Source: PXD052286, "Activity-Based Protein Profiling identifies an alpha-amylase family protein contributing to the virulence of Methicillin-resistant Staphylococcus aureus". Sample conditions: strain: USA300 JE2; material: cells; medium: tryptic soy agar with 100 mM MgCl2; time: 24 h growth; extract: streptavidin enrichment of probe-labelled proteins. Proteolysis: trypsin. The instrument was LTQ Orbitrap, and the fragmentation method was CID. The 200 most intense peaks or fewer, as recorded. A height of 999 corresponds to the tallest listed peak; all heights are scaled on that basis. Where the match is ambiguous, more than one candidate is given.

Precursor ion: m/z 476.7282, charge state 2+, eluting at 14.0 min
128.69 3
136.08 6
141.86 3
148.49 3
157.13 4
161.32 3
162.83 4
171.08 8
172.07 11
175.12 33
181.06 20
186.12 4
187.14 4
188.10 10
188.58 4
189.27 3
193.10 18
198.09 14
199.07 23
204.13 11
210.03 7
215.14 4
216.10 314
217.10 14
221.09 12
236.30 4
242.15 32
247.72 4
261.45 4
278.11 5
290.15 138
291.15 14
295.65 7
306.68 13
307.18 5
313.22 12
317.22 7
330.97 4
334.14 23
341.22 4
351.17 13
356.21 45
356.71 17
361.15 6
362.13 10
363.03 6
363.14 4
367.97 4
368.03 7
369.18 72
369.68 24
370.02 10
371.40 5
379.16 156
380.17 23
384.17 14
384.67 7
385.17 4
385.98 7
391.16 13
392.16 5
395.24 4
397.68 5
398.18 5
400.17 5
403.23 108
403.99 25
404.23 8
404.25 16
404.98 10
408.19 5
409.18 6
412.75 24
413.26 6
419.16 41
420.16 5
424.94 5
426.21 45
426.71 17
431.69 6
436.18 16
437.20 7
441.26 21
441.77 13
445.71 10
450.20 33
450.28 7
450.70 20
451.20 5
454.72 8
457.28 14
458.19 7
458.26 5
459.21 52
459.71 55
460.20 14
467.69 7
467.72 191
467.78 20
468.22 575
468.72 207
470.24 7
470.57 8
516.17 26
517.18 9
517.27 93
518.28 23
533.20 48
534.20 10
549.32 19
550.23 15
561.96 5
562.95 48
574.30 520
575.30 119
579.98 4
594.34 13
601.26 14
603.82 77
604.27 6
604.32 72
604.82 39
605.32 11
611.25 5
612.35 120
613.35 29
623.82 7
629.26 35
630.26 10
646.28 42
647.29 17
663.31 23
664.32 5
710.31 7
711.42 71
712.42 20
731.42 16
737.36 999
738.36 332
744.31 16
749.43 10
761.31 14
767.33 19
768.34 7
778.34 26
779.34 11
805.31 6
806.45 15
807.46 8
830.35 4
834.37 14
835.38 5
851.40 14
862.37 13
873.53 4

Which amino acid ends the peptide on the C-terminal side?
Arginine (R).

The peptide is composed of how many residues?
The peptide has 8 residues.

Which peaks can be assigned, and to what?
136.08: Y immonium
172.07: internal-GN
175.12: y1
188.10: a2
193.10: internal-YG-CO
198.09: b2-H2O
199.07: b2-NH3
216.10: b2
217.10: b2 isotope
221.09: internal-YG
278.11: internal-NY
290.15: y2
291.15: y2 isotope
351.17: a3
361.15: b3-H2O
362.13: b3-NH3
363.14: b3-NH3 isotope
369.18: y6^2+
369.68: y6^2+ isotope
379.16: b3
380.17: b3 isotope
403.23: y3
408.19: a4
419.16: b4-NH3
420.16: b4-NH3 isotope
426.21: y7^2+
426.71: y7^2+ isotope
436.18: b4
467.72: precursor-H2O^2+
468.22: precursor-NH3^2+
468.72: precursor-NH3^2+ isotope
517.27: y4
518.28: y4 isotope
533.20: b5-NH3
534.20: b5-NH3 isotope
550.23: b5
574.30: y5
575.30: y5 isotope
646.28: b6-NH3
647.29: b6-NH3 isotope
663.31: b6
664.32: b6 isotope
737.36: y6
738.36: y6 isotope
761.31: b7-NH3
778.34: b7
779.34: b7 isotope
834.37: y7-NH3
835.38: y7-NH3 isotope
851.40: y7

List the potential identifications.
TNYGNIDR (0.99)

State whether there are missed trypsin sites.
No site was missed.